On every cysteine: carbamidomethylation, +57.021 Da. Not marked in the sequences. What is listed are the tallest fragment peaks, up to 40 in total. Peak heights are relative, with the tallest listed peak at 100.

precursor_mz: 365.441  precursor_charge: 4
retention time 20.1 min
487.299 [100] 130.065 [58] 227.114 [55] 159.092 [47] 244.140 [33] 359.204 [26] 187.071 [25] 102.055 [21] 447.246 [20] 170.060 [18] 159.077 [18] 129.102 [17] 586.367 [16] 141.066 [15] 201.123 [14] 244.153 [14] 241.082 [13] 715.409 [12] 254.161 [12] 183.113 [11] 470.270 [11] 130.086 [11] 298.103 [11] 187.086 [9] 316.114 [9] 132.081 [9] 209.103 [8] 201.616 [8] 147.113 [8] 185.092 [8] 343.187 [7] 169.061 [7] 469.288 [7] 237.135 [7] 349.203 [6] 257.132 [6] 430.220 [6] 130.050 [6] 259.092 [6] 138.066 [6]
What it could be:
- SRWQGEEVPRSK (prob. 99%)
PTMs: none
Bond coverage: 6 of 11
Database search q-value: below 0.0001
Interpreted peaks:
| m/z | ion |
|---|---|
| 487.299 | y4+ |
| 227.114 | b2-NH3+ |
| 159.092 | Imm-W |
| 244.140 | b2+ |
| 187.071 | internal-GE |
| 102.055 | Imm-E |
| 159.077 | internal-GE-CO |
| 129.102 | y1-H2O+ |
| 586.367 | y5+ |
| 244.153 | y4++ |
| 241.082 | internal-EE-H2O |
| 715.409 | y6+ |
| 254.161 | internal-PR |
| 470.270 | y4-NH3+ |
| 130.086 | y1-NH3+ |
| 298.103 | internal-GEE-H2O |
| 316.114 | internal-GEE |
| 147.113 | y1+ |
| 343.187 | internal-RW |
| 169.061 | internal-GE-H2O |
| 469.288 | y4-H2O+ |
| 349.203 | y6-H2O++ |
| 430.220 | b3+ |
| 259.092 | internal-EE |

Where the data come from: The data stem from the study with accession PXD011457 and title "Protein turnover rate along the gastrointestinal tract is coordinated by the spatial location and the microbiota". This one is from Mus musculus. Recorded for this sample: fraction: SAX fraction pH 11. Enzymatic digestion was performed using trypsin. Ions fragmented via HCD.